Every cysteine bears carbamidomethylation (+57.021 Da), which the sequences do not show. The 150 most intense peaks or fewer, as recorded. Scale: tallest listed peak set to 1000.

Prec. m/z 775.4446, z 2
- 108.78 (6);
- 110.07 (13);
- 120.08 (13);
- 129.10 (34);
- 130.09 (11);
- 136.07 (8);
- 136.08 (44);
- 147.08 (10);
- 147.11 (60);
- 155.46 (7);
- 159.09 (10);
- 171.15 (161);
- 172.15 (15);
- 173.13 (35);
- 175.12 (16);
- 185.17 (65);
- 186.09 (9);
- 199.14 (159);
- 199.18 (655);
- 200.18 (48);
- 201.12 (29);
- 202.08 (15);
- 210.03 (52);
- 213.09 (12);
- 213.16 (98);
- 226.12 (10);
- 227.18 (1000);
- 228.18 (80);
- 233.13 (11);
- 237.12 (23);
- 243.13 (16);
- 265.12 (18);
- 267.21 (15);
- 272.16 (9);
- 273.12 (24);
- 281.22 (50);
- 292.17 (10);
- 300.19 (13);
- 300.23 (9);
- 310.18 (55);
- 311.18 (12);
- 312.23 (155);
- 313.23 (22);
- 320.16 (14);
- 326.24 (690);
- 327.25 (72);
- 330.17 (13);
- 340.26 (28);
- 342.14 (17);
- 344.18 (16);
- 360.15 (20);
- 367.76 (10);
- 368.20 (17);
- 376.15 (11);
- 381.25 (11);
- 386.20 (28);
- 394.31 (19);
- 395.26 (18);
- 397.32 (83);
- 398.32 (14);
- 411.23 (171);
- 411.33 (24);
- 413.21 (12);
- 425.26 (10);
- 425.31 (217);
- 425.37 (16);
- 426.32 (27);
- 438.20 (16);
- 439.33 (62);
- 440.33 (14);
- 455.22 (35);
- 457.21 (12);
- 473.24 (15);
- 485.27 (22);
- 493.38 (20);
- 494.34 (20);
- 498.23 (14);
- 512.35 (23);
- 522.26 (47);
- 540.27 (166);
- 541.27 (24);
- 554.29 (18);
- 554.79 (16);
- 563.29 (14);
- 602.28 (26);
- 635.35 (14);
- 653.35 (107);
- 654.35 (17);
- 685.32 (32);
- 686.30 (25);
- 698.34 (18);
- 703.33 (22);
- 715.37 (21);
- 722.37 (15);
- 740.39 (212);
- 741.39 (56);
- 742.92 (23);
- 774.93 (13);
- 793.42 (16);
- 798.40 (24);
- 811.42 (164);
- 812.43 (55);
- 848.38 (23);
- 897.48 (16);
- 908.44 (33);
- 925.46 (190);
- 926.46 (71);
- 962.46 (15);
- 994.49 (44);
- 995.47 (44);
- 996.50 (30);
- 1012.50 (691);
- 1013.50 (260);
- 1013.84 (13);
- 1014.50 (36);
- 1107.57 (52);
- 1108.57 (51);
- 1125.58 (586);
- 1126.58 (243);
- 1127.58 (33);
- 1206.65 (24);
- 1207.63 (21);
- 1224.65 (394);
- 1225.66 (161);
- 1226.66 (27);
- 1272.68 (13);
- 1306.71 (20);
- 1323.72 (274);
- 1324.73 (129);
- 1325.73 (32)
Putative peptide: LIVVLSNASLETYK (confidence 0.99)
PTMs: none | Molecular formula: C71H120N16O22 | Theoretical neutral mass: 1548.8763 Da | Intensity explained: 89% | Backbone bonds with an ion: 12 of 13 | Protein match: Uncharacterized protein (FUG_LOCUS350141, A0A2H3FU98) | Residues: 45-58 | Neutral mass: 1548.875 Da | Order taken from the database: none
Annotation: 147.11: y1, 310.18: y2, 411.23: y3, 540.27: y4, 653.35: y5, 740.39: y6, 811.42: y7, 925.46: y8, 1012.50: y9, 1125.58: y10, 563.29: y10(2+), 1224.65: y11, 1323.72: y12, 227.18: b2, 326.24: b3, 425.31: b4, 129.10: y1-18, 130.09: y1-17, 292.17: y2-18, 522.26: y4-18, 635.35: y5-18, 722.37: y6-18, 908.44: y8-17, 994.49: y9-18, 995.47: y9-17, 1107.57: y10-18, 554.29: y10-18(2+), 1206.65: y11-18, 1207.63: y11-17, 199.18: a2, 397.32: a4, 171.15: internal VV-28, 173.13: internal LS-28, 185.17: internal IV-28, 186.09: internal NA, 199.14: internal VV, 201.12: internal LS, 202.08: internal SN, 213.16: internal IV, 237.12: internal TY-28, 243.13: internal LE, 265.12: internal TY, 273.12: internal SNA, 300.19: internal VLS, 312.23: internal IVV, 330.17: internal SLE, 344.18: internal LET, 360.15: internal SNAS, 386.20: internal LSNA, 136.08: Y immonium, 172.15: internal VV-28 13C, 200.18: a2 13C, 228.18: b2 13C, 311.18: y2 13C, 313.23: internal IVV 13C, 327.25: b3 13C, 398.32: a4 13C, 426.32: b4 13C, 541.27: y4 13C, 741.39: y6 13C, 812.43: y7 13C, 926.46: y8 13C, 1013.50: y9 13C, 1014.50: y9 13C2, 1108.57: y10-18 13C, 1126.58: y10 13C, 1127.58: y10 13C2, 1225.66: y11 13C, 1226.66: y11 13C2, 1324.73: y12 13C, 1325.73: y12 13C2

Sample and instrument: Source organism: Fusarium graminearum. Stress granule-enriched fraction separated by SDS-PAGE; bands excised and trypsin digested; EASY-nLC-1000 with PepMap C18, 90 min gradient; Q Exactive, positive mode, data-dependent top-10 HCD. Recorded for this sample: extract: stress granule-enriched fraction. The peptides come from proteins digested with trypsin. The instrument was Q Exactive.